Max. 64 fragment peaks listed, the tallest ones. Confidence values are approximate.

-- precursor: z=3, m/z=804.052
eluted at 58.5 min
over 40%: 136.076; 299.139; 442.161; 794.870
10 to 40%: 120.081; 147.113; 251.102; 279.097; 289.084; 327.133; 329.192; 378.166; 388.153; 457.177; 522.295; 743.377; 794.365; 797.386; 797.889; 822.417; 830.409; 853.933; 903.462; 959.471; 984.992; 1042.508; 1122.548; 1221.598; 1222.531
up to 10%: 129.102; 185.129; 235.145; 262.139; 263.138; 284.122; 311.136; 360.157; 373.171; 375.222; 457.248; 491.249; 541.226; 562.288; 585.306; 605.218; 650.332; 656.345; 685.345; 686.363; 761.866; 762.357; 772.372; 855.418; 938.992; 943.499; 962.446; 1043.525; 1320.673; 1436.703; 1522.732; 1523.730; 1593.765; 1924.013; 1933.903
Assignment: YYDYVLASDVVYHHYFLDK (99%)
Calculated monoisotopic mass: 2409.1317 Da
Protein: Protein-lysine methyltransferase METTL21C (METTL21C, Q5VZV1)
Residues: 186-204
Organism: Homo sapiens
Stretches of unproven order: S8-D9
Fragment matches:
147.113 y1+
262.139 y2+
375.222 y3+
522.295 y4+
685.345 y5+
822.417 y6+
959.471 y7+
1122.548 y8+
1221.598 y9+
1320.673 y10+
1522.732 y12+
761.866 y12++
1593.765 y13+
797.386 y13++
853.933 y14++
903.462 y15++
984.992 y16++
1042.508 y17++
327.133 b2+
442.161 b3+
605.218 b4+
794.870 b13++
129.102 y1-H2O+
299.139 a2+
185.129 internal-LA
235.145 internal-YV-CO
251.102 internal-YD-CO
263.138 internal-YV
279.097 internal-YD
311.136 internal-YF
373.171 internal-ASDV
378.166 internal-DYV
491.249 internal-DYVL
541.226 internal-YDYV
120.081 F immonium
136.076 Y immonium
797.889 y13++ iso1

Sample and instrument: Source species: Homo sapiens. The data were collected using HCD fragmentation.